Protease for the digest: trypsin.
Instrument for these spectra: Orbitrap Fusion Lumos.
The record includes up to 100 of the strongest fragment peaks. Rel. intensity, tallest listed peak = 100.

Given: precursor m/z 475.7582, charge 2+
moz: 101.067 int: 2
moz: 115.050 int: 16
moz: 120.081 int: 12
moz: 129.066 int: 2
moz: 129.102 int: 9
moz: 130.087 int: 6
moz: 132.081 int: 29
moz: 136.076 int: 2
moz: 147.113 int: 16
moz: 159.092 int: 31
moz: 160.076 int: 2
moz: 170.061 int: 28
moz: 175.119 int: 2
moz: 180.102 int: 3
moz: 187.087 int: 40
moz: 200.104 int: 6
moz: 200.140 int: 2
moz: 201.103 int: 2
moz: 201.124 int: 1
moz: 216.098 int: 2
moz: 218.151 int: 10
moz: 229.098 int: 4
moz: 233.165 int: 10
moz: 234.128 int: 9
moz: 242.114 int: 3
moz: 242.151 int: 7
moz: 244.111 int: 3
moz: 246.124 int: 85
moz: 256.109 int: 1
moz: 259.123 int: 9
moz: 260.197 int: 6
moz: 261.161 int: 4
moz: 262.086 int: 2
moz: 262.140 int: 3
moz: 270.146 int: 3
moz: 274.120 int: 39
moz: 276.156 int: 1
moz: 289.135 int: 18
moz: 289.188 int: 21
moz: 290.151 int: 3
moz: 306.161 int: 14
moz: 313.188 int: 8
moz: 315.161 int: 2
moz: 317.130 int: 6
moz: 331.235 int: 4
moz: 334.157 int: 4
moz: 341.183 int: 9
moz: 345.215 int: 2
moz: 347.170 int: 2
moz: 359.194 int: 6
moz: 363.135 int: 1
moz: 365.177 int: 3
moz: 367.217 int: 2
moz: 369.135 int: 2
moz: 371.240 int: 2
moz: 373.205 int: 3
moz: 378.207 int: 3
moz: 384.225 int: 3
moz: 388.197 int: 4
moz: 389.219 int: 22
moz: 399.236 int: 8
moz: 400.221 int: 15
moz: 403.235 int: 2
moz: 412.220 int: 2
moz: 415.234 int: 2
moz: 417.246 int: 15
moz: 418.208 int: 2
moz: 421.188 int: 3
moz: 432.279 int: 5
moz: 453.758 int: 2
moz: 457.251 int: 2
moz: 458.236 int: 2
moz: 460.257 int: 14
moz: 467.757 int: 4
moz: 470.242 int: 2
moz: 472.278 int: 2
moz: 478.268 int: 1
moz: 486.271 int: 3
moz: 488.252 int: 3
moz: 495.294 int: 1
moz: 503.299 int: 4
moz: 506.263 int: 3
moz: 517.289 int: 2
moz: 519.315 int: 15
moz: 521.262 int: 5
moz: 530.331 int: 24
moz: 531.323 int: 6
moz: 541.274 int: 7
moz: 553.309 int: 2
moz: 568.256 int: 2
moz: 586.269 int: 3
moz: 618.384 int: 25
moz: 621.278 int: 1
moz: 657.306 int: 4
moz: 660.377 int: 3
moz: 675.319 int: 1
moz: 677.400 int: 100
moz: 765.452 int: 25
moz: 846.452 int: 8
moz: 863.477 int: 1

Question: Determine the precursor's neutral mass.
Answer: With 1.00728 as the proton mass, (m/z − 1.00728) × 2 = 949.502 Da.

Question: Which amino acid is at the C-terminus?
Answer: The residue is lysine (K).

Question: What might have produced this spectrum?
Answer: SWFLQAAK
Est. probability: 99%
Other contenders: none close

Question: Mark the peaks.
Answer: 677.400 y(6); 246.124 a(2); 274.120 b(2); 159.092 W immonium; 530.331 y(5); 389.219 internal FLQ; 289.188 y(3); 147.113 y(1); 400.221 y(4)-NH3; 417.246 y(4); 460.257 internal FLQA; 120.081 F immonium; 218.151 y(2); 233.165 internal FL-CO; 129.102 y(1)-H2O; 399.236 y(4)-H2O; 846.452 y(7)-NH3; 313.188 internal LQA; 242.151 internal LQ; 130.087 y(1)-NH3; 200.104 internal QA; 261.161 internal FL; 384.225 internal LQAA; 421.188 b(3); 660.377 y(6)-NH3; 200.140 y(2)-H2O; 863.477 y(7); 201.124 y(2)-NH3; 256.109 b(2)-H2O
Likely interfering peptide: WFVSTAIK [z=2] - 260.197 y(2); 331.235 y(3); 334.157 b(2); 519.315 y(5); 618.384 y(6); 765.452 y(7)